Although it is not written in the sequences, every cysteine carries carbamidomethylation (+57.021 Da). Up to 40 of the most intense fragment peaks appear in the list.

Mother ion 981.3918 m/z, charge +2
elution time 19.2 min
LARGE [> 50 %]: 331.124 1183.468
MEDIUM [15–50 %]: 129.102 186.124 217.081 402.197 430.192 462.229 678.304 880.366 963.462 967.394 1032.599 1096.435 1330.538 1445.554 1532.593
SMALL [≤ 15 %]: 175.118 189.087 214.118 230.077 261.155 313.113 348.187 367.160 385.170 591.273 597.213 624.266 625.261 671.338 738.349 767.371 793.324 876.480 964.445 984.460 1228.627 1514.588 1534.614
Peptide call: TDNVSDFSESSDSENSNK (confidence 0.99)
Mods: none; Elemental formula: C76H116N22O39; Calculated mass: 1960.7770 Da; Share of listed intensity explained: 78%; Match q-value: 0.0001; Protein's organism: Homo sapiens; Residues the ladder does not order: T1-D2, N17-K18
Assigned peaks: 261.155 is y2, 348.187 is y3, 462.229 is y4, 591.273 is y5, 678.304 is y6, 793.324 is y7, 880.366 is y8, 967.394 is y9, 1096.435 is y10, 1183.468 is y11, 1330.538 is y12, 1445.554 is y13, 1532.593 is y14, 217.081 is b2, 331.124 is b3, 430.192 is b4, 129.102 is y1-H2O, 1514.588 is y14-H2O, 313.113 is b3-H2O, 189.087 is a2, 402.197 is a4, 186.124 is NV-CO internal, 214.118 is NV internal, 230.077 is DN internal

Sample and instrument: Origin (species): Homo sapiens. enzyme=trypsin. Fragmentation was carried out by HCD, with LTQ Orbitrap Elite as the instrument.